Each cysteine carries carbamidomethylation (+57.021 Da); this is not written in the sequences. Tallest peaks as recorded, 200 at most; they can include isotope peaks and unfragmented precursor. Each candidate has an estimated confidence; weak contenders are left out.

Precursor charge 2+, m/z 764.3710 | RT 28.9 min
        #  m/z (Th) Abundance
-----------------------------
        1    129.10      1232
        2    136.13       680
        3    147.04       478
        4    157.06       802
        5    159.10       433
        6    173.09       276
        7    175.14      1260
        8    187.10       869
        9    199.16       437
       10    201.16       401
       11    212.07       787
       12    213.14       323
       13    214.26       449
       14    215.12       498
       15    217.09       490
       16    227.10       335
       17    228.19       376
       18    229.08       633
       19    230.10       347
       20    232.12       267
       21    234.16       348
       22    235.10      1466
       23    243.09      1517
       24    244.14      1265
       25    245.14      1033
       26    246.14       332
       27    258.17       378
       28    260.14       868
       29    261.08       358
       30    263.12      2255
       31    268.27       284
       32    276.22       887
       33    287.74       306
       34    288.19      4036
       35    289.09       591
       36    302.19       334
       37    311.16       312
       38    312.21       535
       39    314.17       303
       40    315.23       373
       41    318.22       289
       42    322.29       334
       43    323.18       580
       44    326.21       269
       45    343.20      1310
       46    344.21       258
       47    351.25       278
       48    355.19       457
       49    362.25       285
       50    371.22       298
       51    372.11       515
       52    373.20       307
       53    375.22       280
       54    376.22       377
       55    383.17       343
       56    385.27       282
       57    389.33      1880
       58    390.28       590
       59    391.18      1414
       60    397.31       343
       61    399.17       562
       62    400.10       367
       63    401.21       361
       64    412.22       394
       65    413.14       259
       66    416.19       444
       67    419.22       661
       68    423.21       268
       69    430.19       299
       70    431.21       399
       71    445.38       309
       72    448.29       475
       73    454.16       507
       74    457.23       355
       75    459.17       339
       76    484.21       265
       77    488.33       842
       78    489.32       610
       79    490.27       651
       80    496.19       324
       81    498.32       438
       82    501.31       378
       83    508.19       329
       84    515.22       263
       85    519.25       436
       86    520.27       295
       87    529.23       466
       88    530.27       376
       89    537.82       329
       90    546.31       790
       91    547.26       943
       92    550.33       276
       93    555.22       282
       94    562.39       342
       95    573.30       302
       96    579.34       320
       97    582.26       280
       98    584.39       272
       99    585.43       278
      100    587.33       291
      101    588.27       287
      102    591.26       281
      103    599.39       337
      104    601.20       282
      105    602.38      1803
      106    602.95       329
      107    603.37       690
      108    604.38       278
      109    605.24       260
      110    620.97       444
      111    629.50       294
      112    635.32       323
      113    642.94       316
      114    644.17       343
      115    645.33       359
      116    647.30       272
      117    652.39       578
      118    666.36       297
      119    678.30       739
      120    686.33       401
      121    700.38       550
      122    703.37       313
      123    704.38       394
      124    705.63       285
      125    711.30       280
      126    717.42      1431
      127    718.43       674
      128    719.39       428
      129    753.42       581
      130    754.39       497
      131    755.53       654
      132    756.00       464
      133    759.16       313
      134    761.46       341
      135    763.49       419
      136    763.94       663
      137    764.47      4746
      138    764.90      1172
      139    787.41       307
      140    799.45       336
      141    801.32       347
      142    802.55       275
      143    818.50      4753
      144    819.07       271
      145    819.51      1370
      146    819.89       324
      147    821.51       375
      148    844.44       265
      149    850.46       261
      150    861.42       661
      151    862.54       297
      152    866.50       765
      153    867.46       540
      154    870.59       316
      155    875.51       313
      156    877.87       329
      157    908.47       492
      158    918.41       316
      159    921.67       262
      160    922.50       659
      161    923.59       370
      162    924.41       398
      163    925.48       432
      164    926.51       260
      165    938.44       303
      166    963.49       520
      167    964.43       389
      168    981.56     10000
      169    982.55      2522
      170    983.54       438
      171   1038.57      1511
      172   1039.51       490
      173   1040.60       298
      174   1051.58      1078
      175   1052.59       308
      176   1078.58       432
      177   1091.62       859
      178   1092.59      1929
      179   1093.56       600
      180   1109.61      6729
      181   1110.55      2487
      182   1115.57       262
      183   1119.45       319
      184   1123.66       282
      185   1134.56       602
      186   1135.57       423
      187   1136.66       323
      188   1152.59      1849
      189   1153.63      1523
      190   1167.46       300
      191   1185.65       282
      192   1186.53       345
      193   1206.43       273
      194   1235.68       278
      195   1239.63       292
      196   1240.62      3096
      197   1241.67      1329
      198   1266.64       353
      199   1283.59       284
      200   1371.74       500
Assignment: GVMMQYTDNVLTR, very strong, 99%
Theoretical neutral mass: 1526.7221 Da
Mass error: +3.5 ppm
Bond coverage: 11 of 12
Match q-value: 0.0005
Source protein: Thrombospondin (Nmar_1325, A9A2I2)
Residues: 286-298
Observed mass: 1526.727 Da
Residues whose order the peaks leave open: G1-V2
Ion assignments: 981.56 (y8); 1109.61 (y9); 818.50 (y7); 288.19 (b3); 1240.62 (y10); 982.55 (y8 M+1); 1110.55 (y9 M+1); 1092.59 (y9-NH3); 389.33 (y3); 602.38 (y5); 717.42 (y6); 391.18 (a4); 1241.67 (y10 M+1); 175.14 (y1); 129.10 (a2); 547.26 (b5); 276.22 (y2); 260.14 (a3); 1091.62 (y9-H2O); 488.33 (y4); 157.06 (b2); 136.13 (immonium Y); 718.43 (y6 M+1); 419.22 (b4); 1093.56 (y9-NH3 M+1); 390.28 (y3 M+1); 963.49 (y8-H2O); 1371.74 (y11); 529.23 (b5-H2O); 519.25 (a5); 258.17 (y2-H2O); 584.39 (y5-H2O)

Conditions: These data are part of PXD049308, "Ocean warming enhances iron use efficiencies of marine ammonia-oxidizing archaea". Sample species: Nitrosopumilus maritimus SCM1. Conditions of this sample: strain: SCM1; material: whole cells; medium: trace metal clean medium with 1 mM ammonia. Protease used: trypsin. The spectra were recorded on Orbitrap Fusion. Fragment masses are of low resolution, good to about 0.5 m/z.